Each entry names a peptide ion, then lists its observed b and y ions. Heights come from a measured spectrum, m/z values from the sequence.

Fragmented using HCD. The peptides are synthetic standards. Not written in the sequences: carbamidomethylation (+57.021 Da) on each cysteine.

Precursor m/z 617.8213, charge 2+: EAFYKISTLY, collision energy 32
182.081 999 y1
201.087 300 b2
295.165 200 y2
348.155 150 b3
511.219 50 b4
596.329 20 y5
724.424 200 y6
752.398 170 b6
839.430 40 b7
887.487 170 y7
940.477 120 b8
1034.556 80 y8

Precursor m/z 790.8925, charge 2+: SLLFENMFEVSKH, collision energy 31
156.077 619 y1
201.123 999 b2
284.172 100 y2
314.207 649 b3
371.204 320 y3
461.276 80 b4
470.272 190 y4
496.237 40 y8^2
560.758 70 y9^2
590.318 40 b5
599.315 150 y5
634.292 340 y10^2
690.834 340 y11^2
704.361 30 b6
746.383 290 y6
747.376 110 y12^2
835.402 70 b7
877.424 170 y7
991.467 340 y8
1111.513 10 b9
1120.509 440 y9
1267.578 460 y10
1380.662 140 y11

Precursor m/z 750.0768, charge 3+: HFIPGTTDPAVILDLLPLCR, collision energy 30
175.119 40 y1
285.135 60 b2
335.150 10 y2
398.219 170 b3
435.211 30 b8^2
448.234 10 y3
483.738 280 b9^2
519.256 170 b10^2
545.286 999 y4
568.790 330 b11^2
625.332 130 b12^2
653.341 20 b6
658.370 340 y5
681.874 50 b13^2
754.388 40 b7
771.455 240 y6
869.415 300 b8
886.482 420 y7
999.566 320 y8
1037.505 370 b10
1112.650 170 y9
1136.573 410 b11
1211.718 30 y10
1249.658 70 b12
1477.769 30 b14

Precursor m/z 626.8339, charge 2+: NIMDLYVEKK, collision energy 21
147.113 60 y1
228.134 480 b2
275.208 150 y2
359.175 80 b3
404.250 50 y3
474.202 110 b4
503.319 50 y4
513.270 190 y8^2
569.812 100 y9^2
587.286 20 b5
666.382 120 y5
750.349 40 b6
779.466 140 y6
849.417 40 b7
894.493 280 y7
978.460 80 b8
1025.534 999 y8
1106.555 10 b9